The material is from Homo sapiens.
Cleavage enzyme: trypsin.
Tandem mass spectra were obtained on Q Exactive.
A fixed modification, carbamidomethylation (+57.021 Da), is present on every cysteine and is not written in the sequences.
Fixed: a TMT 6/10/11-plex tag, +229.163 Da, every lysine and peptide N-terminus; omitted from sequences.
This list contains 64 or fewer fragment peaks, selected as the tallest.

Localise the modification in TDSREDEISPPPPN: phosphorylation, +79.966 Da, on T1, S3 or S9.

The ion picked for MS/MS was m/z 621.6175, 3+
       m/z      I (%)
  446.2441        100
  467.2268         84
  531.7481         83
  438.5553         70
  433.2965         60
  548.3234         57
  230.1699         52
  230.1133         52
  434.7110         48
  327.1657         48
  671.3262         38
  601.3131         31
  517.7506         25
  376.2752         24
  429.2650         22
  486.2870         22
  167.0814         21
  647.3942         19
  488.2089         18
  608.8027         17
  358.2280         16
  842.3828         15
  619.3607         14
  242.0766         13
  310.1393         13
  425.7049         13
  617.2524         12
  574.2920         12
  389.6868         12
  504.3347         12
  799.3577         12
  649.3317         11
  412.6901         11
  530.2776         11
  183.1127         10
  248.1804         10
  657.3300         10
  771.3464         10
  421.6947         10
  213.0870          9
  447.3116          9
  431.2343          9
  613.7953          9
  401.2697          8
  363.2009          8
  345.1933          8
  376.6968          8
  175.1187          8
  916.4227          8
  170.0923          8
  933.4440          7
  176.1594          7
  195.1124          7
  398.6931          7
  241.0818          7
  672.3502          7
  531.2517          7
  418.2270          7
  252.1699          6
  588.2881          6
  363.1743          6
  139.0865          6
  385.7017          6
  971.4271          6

Checked against b4++ at 345.1933, b6++ at 467.2268 and b7++ at 531.7481: S9 fits, no fit for S3. b2 at 446.2441, b6++ at 467.2268 and b7++ at 531.7481: consistent with S9, not with T1. The site turns out to be S9: TDSREDEIS[Phospho]PPPPN.

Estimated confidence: firm
Peak assignments: y2-NH3 213.09; y2 230.11; tag ion 230.17; y3-NH3 310.14; y3 327.17; b4++ 345.19; b2 446.24; b6++ 467.23; internal DSRE 488.21; b7++ 531.75; b8++ 588.29; b10-H3PO4++ 671.33; b4-NH3 672.35; b6-NH3 916.42; b6 933.44